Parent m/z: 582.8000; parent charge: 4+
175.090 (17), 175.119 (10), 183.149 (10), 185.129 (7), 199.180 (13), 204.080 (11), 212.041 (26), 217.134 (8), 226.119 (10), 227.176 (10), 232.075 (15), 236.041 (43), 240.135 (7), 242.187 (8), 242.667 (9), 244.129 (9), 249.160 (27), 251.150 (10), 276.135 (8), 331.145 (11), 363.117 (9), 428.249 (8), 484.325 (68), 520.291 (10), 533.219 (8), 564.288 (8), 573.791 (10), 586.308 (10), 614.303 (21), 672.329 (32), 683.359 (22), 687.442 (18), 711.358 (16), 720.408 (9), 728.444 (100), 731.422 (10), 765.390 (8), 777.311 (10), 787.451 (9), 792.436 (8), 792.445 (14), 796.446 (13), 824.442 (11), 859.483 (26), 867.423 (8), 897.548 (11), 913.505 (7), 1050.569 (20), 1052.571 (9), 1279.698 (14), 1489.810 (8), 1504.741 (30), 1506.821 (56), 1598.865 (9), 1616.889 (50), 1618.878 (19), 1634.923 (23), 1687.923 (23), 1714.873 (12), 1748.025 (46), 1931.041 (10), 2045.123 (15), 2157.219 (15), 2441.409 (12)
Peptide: SKHNFPIGDESEKMPFPVIR
Chance of being right: 90%
Mods: none
Error: -1.0 ppm
Matched intensity: 31%
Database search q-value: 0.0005
Protein's organism: Nematostella vectensis
Measured neutral mass: 2327.171 Da
Explained peaks:
y1	175.119
y4	484.325
y4++	242.667
y6	728.444
y7	859.483
y13	1504.741
y15	1714.873
b5	614.303
b6	711.358
b7	824.442
a5	586.308
a6	683.359
a7	796.446

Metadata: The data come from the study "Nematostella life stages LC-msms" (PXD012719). The biological source of the sample is Nematostella vectensis. Protein digestion was performed with trypsin. Spectrometer: Q Exactive. Peaks come from MaxQuant's processed lists, in which most multiply charged fragments are given as 1+.